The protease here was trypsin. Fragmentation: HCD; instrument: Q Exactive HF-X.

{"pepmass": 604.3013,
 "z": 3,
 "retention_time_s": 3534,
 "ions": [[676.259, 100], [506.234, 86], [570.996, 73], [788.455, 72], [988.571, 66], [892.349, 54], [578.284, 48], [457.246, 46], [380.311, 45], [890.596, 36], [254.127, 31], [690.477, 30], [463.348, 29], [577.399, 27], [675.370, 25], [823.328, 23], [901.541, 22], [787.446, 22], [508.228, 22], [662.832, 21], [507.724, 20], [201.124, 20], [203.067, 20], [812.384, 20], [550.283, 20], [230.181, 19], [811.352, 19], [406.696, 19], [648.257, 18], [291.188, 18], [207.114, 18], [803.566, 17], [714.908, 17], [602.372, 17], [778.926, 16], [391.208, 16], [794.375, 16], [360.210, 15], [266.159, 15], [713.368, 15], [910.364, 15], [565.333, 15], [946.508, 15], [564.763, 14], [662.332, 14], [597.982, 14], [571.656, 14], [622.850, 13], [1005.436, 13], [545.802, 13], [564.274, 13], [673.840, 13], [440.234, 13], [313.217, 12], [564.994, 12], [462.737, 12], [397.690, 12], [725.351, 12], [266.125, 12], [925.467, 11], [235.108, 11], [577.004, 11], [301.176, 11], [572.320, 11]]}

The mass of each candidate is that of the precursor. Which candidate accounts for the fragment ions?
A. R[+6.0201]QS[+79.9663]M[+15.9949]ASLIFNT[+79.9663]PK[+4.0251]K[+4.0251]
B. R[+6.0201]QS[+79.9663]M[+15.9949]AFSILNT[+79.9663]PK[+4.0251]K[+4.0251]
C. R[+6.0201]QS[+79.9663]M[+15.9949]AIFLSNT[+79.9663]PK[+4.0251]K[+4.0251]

Option: B; peptide: R[+6.0201]QS[+79.9663]M[+15.9949]AFSILNT[+79.9663]PK[+4.0251]K[+4.0251]. Matched b and y ions by option: 4 for A, 9 for B and 4 for C.

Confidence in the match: confident, 99%
Peaks accounted for: y3 +PK[+4.0251]K[+4.0251] (380.311), y5 +NT[+79.9663] (675.370), y6 +L (788.455), y7 +I (901.541), y8 +S (988.571), b2 +R[+6.0201]Q (291.188), b5 +S[+79.9663]M[+15.9949]A (676.259), b6 +F (823.328), b7 +S (910.364), y4-98 (463.348), y5-98 (577.399), y6-98 (690.477), y7-98 (803.566), y8-98 (890.596), b3-98 (360.210), b4-98(2+) (254.127), b5-98 (578.284), b6-98 (725.351), b7-98 (812.384), b7-18 (892.349), b7-98(2+) (406.696), b8-98 (925.467), b8-18 (1005.436), int. SI (201.124), int. FS-28 (207.114), int. PK[+4.0251] (230.181), int. FS (235.108)